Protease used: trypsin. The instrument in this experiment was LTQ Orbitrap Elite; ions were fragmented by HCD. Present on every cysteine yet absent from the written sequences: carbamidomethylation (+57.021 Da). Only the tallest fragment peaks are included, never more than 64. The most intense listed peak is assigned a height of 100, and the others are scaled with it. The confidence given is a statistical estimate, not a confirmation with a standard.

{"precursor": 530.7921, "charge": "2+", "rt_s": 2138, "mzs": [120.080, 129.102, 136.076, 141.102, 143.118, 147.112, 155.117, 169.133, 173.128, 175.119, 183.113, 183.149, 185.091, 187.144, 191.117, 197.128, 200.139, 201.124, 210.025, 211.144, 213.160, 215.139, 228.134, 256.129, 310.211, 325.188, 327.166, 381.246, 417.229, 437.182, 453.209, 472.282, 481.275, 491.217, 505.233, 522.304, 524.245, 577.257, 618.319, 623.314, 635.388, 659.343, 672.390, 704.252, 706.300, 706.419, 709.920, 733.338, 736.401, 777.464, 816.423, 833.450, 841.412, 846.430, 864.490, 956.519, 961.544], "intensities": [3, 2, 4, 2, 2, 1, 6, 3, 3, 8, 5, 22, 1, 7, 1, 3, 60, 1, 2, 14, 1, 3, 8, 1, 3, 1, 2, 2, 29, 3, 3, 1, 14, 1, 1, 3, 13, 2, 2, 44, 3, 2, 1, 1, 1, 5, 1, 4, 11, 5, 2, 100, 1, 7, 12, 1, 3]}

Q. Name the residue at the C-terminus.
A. Arginine (R)

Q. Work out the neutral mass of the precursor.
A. 1059.570 Da; that is (m/z − 1.00728) times 2.

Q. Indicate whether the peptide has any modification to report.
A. No, nothing to report.

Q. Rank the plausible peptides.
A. NIPIVAYDR
ID confidence: 99%

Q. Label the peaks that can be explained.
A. y1 (175.119) | y3 (453.209) | y4 (524.245) | y5 (623.314) | y6 (736.401) | y7 (833.450) | y7++ (417.229) | b2 (228.134) | b3 (325.188) | y7-NH3 (816.423) | a2 (200.139) | int. IP-CO (183.149) | int. IP (211.144) | int. IV (213.160) | int. PIV (310.211) | int. PIVAYD (659.343) | immonium Y (136.076)

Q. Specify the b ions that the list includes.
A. b2 and b3.

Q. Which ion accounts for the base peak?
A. Peak m/z 833.450 -> y7: the last 7 residues (PIVAYDR), charge 1+.

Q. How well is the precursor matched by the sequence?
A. theoretical_mz=530.7929; error=-1.6 ppm.